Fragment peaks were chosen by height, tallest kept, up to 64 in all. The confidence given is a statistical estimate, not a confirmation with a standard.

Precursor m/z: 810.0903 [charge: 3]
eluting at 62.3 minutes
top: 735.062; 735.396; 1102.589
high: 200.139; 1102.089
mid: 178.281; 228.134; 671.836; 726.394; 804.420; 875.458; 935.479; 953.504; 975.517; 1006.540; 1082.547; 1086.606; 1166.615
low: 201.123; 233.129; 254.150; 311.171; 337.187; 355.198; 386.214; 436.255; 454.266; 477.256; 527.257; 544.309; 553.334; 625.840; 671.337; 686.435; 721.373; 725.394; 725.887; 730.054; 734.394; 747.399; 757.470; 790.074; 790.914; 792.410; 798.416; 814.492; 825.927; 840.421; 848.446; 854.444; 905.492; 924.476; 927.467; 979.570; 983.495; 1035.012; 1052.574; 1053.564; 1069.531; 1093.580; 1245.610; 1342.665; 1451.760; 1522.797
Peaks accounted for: 747.399 y7, 848.446 y8 +T, 935.479 y9 +S, 1082.547 y10 +F, 1245.610 y11 +Y, 1342.665 y12 +P, 671.836 y12^2, 686.435 b6, 757.470 b7 +A, 814.492 b8 +G, 1086.606 b11 +TGN, 790.914 b15^2, 804.420 prec-NH3^3
Suggested sequence: RVVIFAAGTGNPYFSTDTTAALR
Probability: 90%
Other candidates: -
Mods: none; Molecular formula: C109H170N30O33; Precursor mass error: -2.3 ppm; Cleavages seen: 9 of 22; From protein: Uridylate kinase (pyrH, O31749); Precursor neutral mass: 2427.249 Da

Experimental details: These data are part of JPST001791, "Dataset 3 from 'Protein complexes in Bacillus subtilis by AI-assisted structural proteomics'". Species: Bacillus subtilis subsp. subtilis str. 168. Sample conditions: strain: 168; material: cells, soluble proteome; treatment: in-cell crosslinking with DSSO; extract: crosslinked peptides enriched by cation exchange and size exclusion chromatography. Digestion: trypsin. The measurements were made on Orbitrap Fusion Lumos.